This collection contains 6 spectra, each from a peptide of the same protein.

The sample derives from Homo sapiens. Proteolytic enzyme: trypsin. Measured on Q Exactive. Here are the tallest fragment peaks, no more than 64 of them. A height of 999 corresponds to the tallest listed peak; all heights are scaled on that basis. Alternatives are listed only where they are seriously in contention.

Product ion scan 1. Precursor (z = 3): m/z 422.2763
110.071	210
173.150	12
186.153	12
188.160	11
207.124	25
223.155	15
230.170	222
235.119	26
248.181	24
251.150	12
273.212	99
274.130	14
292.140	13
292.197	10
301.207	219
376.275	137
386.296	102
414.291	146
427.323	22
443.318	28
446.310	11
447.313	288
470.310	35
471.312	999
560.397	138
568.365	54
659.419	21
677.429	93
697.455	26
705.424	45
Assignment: (tmt)-AIGPHLAK(tmt) [confident]
Peaks accounted for: 376.28 y1, 447.31 y2, 560.40 y3, 697.46 y4, 301.21 b1, 414.29 b2, 471.31 b3, 568.37 b4, 705.42 b5, 273.21 a1, 386.30 a2, 443.32 a3, 677.43 a5, 207.12 internal PH-CO, 223.16 internal HL-CO, 235.12 internal PH, 251.15 internal HL, 292.14 internal GPH, 110.07 imm. H, 230.17 cleaved tag

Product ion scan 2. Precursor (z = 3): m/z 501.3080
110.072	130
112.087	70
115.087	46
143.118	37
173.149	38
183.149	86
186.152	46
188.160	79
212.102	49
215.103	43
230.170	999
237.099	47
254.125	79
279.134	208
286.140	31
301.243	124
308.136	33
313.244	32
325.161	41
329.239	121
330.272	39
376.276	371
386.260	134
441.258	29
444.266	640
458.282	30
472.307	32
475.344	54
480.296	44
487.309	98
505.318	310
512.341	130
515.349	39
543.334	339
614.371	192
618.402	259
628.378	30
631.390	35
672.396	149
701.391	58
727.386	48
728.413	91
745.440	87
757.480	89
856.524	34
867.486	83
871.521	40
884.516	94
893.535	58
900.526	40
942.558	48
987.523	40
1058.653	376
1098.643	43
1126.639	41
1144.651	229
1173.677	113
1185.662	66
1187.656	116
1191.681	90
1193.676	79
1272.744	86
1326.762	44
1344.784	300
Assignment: (tmt)-VDVANRLEK(tmt) [confident]
Peaks accounted for: 376.28 y1, 505.32 y2, 618.40 y3, 480.30 y6(2+), 1058.65 y7, 1173.68 y8, 329.24 b1, 444.27 b2, 543.33 b3, 614.37 b4, 728.41 b5, 884.52 b6, 1126.64 b8, 487.31 y2-H2O, 757.48 y4-NH3, 871.52 y5-NH3, 942.56 y6-NH3, 867.49 b6-NH3, 301.24 a1, 856.52 a6, 1098.64 a8, 215.10 internal DV, 286.14 internal DVA, 441.26 internal VANR, 112.09 imm. R-NH3, 230.17 cleaved tag

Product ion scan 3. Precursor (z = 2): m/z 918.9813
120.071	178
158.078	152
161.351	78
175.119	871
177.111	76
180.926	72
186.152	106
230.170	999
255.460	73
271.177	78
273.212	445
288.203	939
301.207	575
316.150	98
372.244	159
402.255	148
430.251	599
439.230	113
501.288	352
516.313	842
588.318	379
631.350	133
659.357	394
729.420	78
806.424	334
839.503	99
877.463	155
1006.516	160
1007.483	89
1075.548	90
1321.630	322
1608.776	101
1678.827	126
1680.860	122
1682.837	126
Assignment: (tmt)-AEASAFAESIDVELR [confident]
Peaks accounted for: 175.12 y1, 288.20 y2, 516.31 y4, 301.21 b1, 430.25 b2, 501.29 b3, 588.32 b4, 659.36 b5, 806.42 b6, 877.46 b7, 1006.52 b8, 1321.63 b11, 271.18 y2-NH3, 273.21 a1, 402.26 a2, 316.15 internal SID, 230.17 cleaved tag

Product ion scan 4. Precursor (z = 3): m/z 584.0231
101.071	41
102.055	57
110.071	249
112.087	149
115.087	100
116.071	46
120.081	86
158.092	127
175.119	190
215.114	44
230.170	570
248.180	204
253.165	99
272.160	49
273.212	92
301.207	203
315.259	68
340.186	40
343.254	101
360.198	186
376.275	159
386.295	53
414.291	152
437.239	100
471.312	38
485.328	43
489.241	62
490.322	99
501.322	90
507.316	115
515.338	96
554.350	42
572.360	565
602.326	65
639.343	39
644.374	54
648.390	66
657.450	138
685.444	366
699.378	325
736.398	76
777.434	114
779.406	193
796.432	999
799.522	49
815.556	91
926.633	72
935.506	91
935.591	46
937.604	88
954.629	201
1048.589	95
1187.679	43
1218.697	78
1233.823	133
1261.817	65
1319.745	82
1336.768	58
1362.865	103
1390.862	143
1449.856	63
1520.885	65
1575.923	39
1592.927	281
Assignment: (tmt)-AITGILRPPLEQGR [confident]
Peaks accounted for: 175.12 y1, 360.20 y3, 489.24 y4, 602.33 y5, 699.38 y6, 796.43 y7, 1336.77 y12, 1449.86 y13, 301.21 b1, 414.29 b2, 515.34 b3, 572.36 b4, 685.44 b5, 954.63 b7, 1261.82 b10, 1390.86 b11, 158.09 y1-NH3, 215.11 y2-NH3, 779.41 y7-NH3, 935.51 y8-NH3, 1048.59 y9-NH3, 1218.70 y11-NH3, 1319.75 y12-NH3, 554.35 b4-H2O, 937.60 b7-NH3, 273.21 a1, 386.30 a2, 657.45 a5, 926.63 a7, 1233.82 a10, 1362.87 a11, 272.16 internal ITG, 340.19 internal PLE, 437.24 internal PPLE, 101.07 imm. Q, 102.06 imm. E, 112.09 imm. R-NH3, 230.17 cleaved tag

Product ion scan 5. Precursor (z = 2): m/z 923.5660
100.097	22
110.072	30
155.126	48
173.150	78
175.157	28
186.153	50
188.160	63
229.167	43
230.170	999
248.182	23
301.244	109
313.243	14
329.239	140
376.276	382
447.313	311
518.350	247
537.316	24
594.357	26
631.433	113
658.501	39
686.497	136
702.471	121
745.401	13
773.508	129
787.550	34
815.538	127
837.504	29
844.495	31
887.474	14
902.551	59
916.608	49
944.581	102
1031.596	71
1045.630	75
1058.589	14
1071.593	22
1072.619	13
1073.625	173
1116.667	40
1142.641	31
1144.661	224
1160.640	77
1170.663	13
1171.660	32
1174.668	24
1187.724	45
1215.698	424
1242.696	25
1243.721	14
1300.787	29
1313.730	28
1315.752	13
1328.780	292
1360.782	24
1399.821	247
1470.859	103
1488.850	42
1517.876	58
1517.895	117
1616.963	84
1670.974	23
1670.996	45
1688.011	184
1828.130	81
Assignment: (tmt)-VK(tmt)EEEAALAAK(tmt) [confident]
Peaks accounted for: 376.28 y1, 447.31 y2, 518.35 y3, 631.43 y4, 702.47 y5, 773.51 y6, 902.55 y7, 1031.60 y8, 1160.64 y9, 1517.90 y10, 329.24 b1, 686.50 b2, 815.54 b3, 944.58 b4, 1073.63 b5, 537.32 b5(2+), 1144.66 b6, 1215.70 b7, 1328.78 b8, 1399.82 b9, 1470.86 b10, 301.24 a1, 658.50 a2, 787.55 a3, 1045.63 a5, 1116.67 a6, 1300.79 a8, 230.17 cleaved tag

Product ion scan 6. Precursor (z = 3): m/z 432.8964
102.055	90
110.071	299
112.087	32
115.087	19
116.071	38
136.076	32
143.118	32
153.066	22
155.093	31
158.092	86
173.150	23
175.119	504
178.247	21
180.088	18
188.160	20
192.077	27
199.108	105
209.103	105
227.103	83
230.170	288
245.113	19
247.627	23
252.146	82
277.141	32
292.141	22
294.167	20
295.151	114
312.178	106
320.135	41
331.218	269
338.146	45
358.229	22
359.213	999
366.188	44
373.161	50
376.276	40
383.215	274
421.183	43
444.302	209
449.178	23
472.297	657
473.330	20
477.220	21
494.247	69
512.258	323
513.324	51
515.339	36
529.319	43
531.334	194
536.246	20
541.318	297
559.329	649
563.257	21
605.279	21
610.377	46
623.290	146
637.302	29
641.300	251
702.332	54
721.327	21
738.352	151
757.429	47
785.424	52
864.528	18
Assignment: (tmt)-ELSPEEAHR [confident]
Peaks accounted for: 175.12 y1, 312.18 y2, 383.22 y3, 512.26 y4, 641.30 y5, 738.35 y6, 359.21 b1, 472.30 b2, 559.33 b3, 785.42 b5, 158.09 y1-NH3, 294.17 y2-H2O, 295.15 y2-NH3, 366.19 y3-NH3, 494.25 y4-H2O, 247.63 y4-H2O(2+), 623.29 y5-H2O, 721.33 y6-NH3, 541.32 b3-H2O, 331.22 a1, 444.30 a2, 531.33 a3, 757.43 a5, 199.11 internal PE-CO, 209.10 internal AH, 227.10 internal PE, 320.14 internal EAH-H2O, 338.15 internal EAH, 102.06 imm. E, 110.07 imm. H, 112.09 imm. R-NH3, 230.17 cleaved tag

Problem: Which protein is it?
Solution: Periplakin (PPL, O60437).